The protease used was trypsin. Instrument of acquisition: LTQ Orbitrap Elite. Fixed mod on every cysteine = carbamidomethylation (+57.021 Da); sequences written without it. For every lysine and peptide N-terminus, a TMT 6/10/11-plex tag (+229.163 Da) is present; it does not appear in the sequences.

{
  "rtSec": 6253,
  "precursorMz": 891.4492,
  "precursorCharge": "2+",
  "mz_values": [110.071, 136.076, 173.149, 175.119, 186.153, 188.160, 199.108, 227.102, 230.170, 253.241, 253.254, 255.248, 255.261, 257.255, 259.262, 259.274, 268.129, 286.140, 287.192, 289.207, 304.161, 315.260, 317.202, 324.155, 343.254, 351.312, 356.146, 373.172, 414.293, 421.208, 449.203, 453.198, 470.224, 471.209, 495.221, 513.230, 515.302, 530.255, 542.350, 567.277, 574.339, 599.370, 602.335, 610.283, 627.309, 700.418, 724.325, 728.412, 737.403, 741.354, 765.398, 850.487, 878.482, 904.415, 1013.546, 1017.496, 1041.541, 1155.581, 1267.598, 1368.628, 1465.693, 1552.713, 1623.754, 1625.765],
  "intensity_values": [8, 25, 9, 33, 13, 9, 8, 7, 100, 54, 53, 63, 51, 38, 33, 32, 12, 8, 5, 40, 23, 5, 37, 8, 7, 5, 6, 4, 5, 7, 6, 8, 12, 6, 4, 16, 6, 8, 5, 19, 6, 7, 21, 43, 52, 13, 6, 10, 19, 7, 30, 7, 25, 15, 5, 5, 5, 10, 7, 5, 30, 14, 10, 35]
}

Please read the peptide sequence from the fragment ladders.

The precursor has m/z 891.4492 and charge 2+, which gives a neutral mass of 1780.884 Da.

The y-ion series, read from the C-terminus, with a start of 19.018 (water plus a proton):
y1 175.119: +156.101 = R
y2 304.161: +129.042 = E
y4 530.255: +226.094 = maybe E + P; order not shown
y5 627.309: +97.054 = P
y6 741.354: +114.045 = N
y7 904.415: +163.061 = Y
y8 1017.496: +113.081 = L/I
y10 1267.598: +250.102 = maybe S + Y; order not shown
y12 1465.693: +198.095 = maybe P + T; order not shown
Delta (MH+ - last y): 316.20 = S with the terminal +229.16

For the b series, read from the N-terminus and start from a proton (1.007):
b1 317.202: +316.195 = S with the terminal +229.16
b3 515.302: +198.100 = maybe P + T; order not shown
b4 602.335: +87.033 = S
b5 765.398: +163.063 = Y
b6 878.482: +113.084 = L/I
b7 1041.541: +163.059 = Y
b8 1155.581: +114.040 = N

What the steps support is S<198.100>SYLYNP<226.094>ER; they leave the rest open. L is written for L/I.

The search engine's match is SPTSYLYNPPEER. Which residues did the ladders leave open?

Gap 198.100 -> PT (198.100)
Gap 226.094 -> PE (226.095)
The peptide's calculated mass is 1780.883 Da.

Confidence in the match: firm, 99%
Annotation: 136.076: Y immonium, 175.119: y1, 230.170: tag ion, 268.129: PTS-H2O internal, 286.140: PTS internal, 289.207: a1, 304.161: y2, 317.202: b1, 324.155: PPE internal, 356.146: PEE internal, 449.203: PTSY internal, 453.198: PPEE internal, 513.230: y4-NH3, 515.302: b3, 530.255: y4, 574.339: a4, 602.335: b4, 610.283: y5-NH3, 627.309: y5, 724.325: y6-NH3, 737.403: a5, 741.354: y6, 765.398: b5, 850.487: a6, 878.482: b6, 904.415: y7, 1013.546: a7, 1017.496: y8, 1041.541: b7, 1155.581: b8, 1267.598: y10, 1465.693: y12